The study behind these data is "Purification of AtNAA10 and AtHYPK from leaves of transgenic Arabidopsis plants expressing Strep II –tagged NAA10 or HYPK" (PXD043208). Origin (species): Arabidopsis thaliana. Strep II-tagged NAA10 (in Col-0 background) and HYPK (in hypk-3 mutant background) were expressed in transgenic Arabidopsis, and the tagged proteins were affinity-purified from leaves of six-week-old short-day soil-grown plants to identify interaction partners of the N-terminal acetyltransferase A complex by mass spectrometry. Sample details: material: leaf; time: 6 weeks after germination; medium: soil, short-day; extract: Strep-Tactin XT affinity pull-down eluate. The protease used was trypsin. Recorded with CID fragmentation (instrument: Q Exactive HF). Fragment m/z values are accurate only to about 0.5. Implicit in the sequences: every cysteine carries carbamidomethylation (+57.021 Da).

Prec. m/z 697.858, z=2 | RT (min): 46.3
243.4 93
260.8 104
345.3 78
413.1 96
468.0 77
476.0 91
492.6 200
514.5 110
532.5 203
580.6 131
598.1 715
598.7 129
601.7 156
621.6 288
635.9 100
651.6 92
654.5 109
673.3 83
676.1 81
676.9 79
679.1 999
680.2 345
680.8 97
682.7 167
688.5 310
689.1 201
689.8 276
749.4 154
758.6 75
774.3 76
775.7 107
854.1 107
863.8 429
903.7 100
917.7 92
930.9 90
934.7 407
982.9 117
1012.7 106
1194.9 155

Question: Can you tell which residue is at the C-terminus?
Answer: R, arginine.

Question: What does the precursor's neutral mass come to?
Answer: Neutral mass = 2 × (m/z − 1.00728) = 1393.701 Da.

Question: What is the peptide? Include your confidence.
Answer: {"SLMEANKEFLGR": 0.99}

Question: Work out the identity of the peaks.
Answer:
- 345.3: y(3)
- 492.6: y(4)
- 621.6: y(5)
- 863.8: y(7)
- 934.7: y(8)
- 468.0: y(8)^2
- 1194.9: y(10)
- 598.1: y(10)^2
- 654.5: y(11)^2
- 532.5: b(5)
- 903.7: b(8)
- 917.7: y(8)-NH3
- 514.5: b(5)-H2O
- 688.5: parent-H2O^2